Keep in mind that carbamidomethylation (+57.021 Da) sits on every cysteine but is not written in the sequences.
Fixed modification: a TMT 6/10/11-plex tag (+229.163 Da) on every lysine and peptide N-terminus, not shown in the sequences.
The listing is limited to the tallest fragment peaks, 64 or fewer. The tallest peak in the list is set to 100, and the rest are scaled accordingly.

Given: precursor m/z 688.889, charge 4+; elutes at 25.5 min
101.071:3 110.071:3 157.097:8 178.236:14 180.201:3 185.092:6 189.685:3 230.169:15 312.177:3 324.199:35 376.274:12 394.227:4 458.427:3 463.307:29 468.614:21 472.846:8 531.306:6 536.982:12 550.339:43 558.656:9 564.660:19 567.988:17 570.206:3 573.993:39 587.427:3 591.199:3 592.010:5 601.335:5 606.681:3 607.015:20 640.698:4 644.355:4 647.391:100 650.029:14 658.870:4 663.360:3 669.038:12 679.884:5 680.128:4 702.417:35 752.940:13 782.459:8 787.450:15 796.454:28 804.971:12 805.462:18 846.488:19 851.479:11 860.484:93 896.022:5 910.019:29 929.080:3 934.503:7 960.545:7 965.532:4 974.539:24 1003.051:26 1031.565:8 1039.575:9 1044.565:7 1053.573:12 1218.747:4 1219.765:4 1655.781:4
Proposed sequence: KKPCSDTSQVEGTPSSK
Confidence: confident, 99%
PTMs: only the fixed ones
Share of listed intensity explained: 77%
Observed mass: 2751.527 Da
Interpreted peaks:
immonium Q: 101.071
int. PS-28: 157.097
int. PS: 185.092
whole tag: 230.169
y4^2: 324.199
y1: 376.274
y6-18^2: 394.227
y2: 463.307
b6^3: 468.614
b2^2: 472.846
b8^3: 531.306
y3: 550.339
b9^3: 573.993
b1: 587.427
b10^3: 607.015
y4: 647.391
b11^3: 650.029
b12^3: 669.038
b6^2: 702.417
b7^2: 752.940
y6-18: 787.450
b8^2: 796.454
y6: 805.462
b9-18^2: 851.479
b9^2: 860.484
b10^2: 910.019
y7: 934.503
b11-18^2: 965.532
b11^2: 974.539
b12^2: 1003.051
b13-18^2: 1044.565
b13^2: 1053.573

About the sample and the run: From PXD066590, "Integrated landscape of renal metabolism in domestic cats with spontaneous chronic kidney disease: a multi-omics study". Species sampled: Felis catus. Sample details: material: kidney cortex. Protease for the digest: trypsin. Measured on Orbitrap Fusion Lumos.